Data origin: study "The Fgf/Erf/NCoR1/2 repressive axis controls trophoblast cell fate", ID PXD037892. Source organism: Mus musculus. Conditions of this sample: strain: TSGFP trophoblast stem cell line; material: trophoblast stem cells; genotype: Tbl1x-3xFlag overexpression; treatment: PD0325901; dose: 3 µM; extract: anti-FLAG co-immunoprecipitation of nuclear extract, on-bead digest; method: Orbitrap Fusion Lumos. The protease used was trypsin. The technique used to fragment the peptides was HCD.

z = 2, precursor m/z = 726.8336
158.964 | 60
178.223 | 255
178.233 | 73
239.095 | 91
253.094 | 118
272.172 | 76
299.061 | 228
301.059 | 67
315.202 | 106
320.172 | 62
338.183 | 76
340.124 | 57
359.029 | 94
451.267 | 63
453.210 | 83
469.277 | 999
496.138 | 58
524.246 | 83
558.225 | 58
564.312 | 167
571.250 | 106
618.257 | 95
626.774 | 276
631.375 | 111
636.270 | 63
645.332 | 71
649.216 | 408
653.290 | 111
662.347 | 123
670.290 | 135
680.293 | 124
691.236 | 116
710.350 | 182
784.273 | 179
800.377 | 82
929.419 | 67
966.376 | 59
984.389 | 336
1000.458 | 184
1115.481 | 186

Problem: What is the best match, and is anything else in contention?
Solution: LSHDAESEDPGPAK (0.99)

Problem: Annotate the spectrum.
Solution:
ion	m/z
internal HD	253.094
y3+	315.202
b3-H2O+	320.172
b3+	338.183
internal SHD	340.124
b4+	453.210
y5+	469.277
b5+	524.246
b12++	618.257
y12++	626.774
b6+	653.290
y13++	670.290
y8+	800.377
y9+	929.419
b9-H2O+	966.376
b9+	984.389
y10+	1000.458
y11+	1115.481